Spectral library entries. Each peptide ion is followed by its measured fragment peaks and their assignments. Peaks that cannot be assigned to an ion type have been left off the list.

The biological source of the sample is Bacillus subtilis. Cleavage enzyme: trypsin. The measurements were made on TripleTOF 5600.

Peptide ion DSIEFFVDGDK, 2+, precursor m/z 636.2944
- 102.055[14] "immonium E"
- 120.081[100] "immonium F"
- 129.102[77] "y1-H2O+"
- 130.086[20] "y1-NH3+"
- 147.113[52] "y1+"
- 173.128[16] "int(SI-CO)"
- 175.071[56] "a2+"
- 185.056[13] "b2-H2O+"
- 201.124[13] "int(SI)"
- 203.066[47] "b2+"
- 215.104[13] "int(VD)"
- 215.139[45] "int(IE-CO)"
- 243.134[46] "int(IE)"
- 249.124[20] "int(EF-CO)"
- 262.139[19] "y2+"
- 267.148[15] "int(FF-CO)"
- 277.119[15] "int(EF)"
- 295.143[18] "int(FF)"
- 298.139[73] "b3-H2O+"
- 316.151[11] "b3+"
- 319.162[100] "y3+"
- 434.188[97] "y4+"
- 533.257[51] "y5+"
- 680.322[54] "y6+"
- 827.395[52] "y7+"
Confidence: 99%

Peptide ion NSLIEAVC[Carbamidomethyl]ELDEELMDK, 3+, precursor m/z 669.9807
- 147.113[33] "y1+"
- 174.088[18] "a2+"
- 199.181[12] "int(LI-CO)"
- 201.087[13] "int(EA)"
- 201.124[11] "int(SL)"
- 202.082[35] "b2+"
- 215.140[20] "int(IE-CO)"
- 217.082[18] "int(DE-CO)"
- 225.124[9] "int(IE-H2O)"
- 227.176[12] "int(LI)"
- 229.119[14] "int(LD)"
- 241.082[9] "int(EE-H2O)"
- 243.134[39] "int(IE)"
- 244.130[12] "y2-H2O+"
- 245.077[49] "int(DE)"
- 259.093[19] "int(EE)"
- 262.086[26] "int(C[Carbamidomethyl]E-CO)"
- 262.140[86] "y2+"
- 287.172[15] "a3+"
- 290.081[66] "int(C[Carbamidomethyl]E)"
- 297.156[34] "b3-H2O+"
- 298.138[17] "b3-NH3+"
- 314.172[32] "int(IEA)"
- 315.167[100] "b3+"
- 354.167[14] "int(EEL-H2O)"
- 356.109[10] "int(DEE-H2O)"
- 356.218[9] "int(LIE)"
- 360.158[9] "int(LMD)"
- 372.177[13] "int(EEL)"
- 374.120[71] "int(DEE)"
- 393.180[79] "y3+"
- 403.165[21] "int(C[Carbamidomethyl]EL)"
- 428.253[21] "b4+"
- 487.202[42] "int(ELDE)"
- 506.265[60] "y4+"
- 518.194[14] "int(C[Carbamidomethyl]ELD)"
- 557.295[13] "b5+"
- 610.321[18] "b6-H2O+"
- 611.308[26] "b6-NH3+"
- 617.303[12] "y5-H2O+"
- 628.332[33] "b6+"
- 635.308[30] "y5+"
- 710.375[10] "b7-NH3+"
- 727.398[9] "b7+"
- 746.339[14] "y6-H2O+"
- 764.350[41] "y6+"
- 879.378[84] "y7+"
- 992.462[40] "y8+"
- 1103.496[9] "y9-H2O+"
- 1121.505[22] "y9+"
- 1281.538[12] "y10+"
Confidence: 99%